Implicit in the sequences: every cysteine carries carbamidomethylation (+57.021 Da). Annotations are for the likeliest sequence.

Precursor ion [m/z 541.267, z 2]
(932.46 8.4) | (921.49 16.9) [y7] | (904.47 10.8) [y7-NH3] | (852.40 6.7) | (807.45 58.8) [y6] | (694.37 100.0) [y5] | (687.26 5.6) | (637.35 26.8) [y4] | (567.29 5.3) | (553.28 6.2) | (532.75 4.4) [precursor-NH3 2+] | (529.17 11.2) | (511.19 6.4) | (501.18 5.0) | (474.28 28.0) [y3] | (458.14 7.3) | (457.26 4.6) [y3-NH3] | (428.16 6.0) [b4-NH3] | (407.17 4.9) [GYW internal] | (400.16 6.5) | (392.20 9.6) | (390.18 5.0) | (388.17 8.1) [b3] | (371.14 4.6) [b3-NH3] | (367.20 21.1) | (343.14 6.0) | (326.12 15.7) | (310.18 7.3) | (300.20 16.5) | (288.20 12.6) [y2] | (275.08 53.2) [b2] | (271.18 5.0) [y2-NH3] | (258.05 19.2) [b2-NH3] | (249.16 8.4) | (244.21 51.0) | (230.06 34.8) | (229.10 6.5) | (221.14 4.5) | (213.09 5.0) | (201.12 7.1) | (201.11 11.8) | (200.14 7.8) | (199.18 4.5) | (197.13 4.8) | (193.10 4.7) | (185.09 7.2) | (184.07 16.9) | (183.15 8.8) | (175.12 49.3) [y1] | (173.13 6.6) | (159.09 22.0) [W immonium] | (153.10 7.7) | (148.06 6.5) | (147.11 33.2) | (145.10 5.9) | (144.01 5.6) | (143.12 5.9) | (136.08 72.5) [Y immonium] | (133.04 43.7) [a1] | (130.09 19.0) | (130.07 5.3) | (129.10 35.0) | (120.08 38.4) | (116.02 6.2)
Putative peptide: CNLGYWLR
Confidence: 99%
Lower-ranked matches: none
Modifications: only the fixed ones
Share of listed intensity explained: 52%
Bonds covered: 7 of 7
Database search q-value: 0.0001
Neutral mass: 1080.519 Da
Order not fixed by the main ion series: none

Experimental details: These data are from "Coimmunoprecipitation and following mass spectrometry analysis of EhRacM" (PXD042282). The specimen is from Entamoeba histolytica HM-1:IMSS. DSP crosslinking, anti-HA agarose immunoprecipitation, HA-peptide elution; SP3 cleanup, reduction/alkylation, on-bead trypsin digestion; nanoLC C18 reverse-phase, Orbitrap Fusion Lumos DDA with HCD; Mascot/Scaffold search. Sample details: strain: HM-1:IMSS; material: trophozoites; genotype: empty vector (pEhEx-HA mock); treatment: DSP crosslinking; medium: BIS medium; extract: anti-HA co-immunoprecipitation eluate. The sample was digested using trypsin. Which instrument? Orbitrap Fusion Lumos.